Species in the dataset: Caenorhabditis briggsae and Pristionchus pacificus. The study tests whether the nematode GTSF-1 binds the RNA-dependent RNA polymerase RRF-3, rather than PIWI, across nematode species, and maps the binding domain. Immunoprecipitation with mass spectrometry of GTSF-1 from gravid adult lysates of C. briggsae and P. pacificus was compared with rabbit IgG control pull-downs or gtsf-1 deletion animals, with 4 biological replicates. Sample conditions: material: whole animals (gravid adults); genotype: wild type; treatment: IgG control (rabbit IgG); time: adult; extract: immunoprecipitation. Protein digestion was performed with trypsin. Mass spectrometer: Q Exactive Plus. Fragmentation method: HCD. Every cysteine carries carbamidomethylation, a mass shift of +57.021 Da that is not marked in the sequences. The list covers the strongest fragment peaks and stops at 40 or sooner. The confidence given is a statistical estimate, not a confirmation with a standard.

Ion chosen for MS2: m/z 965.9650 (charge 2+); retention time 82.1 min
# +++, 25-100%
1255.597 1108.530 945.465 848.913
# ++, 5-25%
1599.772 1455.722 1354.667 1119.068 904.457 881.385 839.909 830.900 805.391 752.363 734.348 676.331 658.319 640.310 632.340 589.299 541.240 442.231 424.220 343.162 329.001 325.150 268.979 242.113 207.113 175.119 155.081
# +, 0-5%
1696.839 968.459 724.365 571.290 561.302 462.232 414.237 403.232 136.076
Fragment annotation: 848.913 y_16++, 945.465 y_9, 1255.597 y_11, 1108.530 y_10, 1354.667 y_12, 442.231 internal-PGSTV, 242.113 internal-PGS, 589.299 internal-PGSTVF, 207.113 a_2, 1455.722 y_13, 658.319 b_7-H2O, 839.909 y_16-H2O++, 632.340 y_6, 805.391 b_8-H2O, 343.162 internal-PGST, 175.119 y_1, 155.081 internal-PG, 676.331 b_7, 1599.772 y_15, 1696.839 y_16, 561.302 y_5, 462.232 y_4, 968.459 b_9-H2O, 136.076 immonium Y
Possible peptides:
- SFPGSTVFYPTDAVSAER: very strong
Formula: C87H127N21O29 | Precursor error: +2.4 ppm | Intensity explained: 78% | Measured neutral mass: 1929.915 Da | Order taken from the database: S1-F2, G4-S5, P10-D12, S15-E17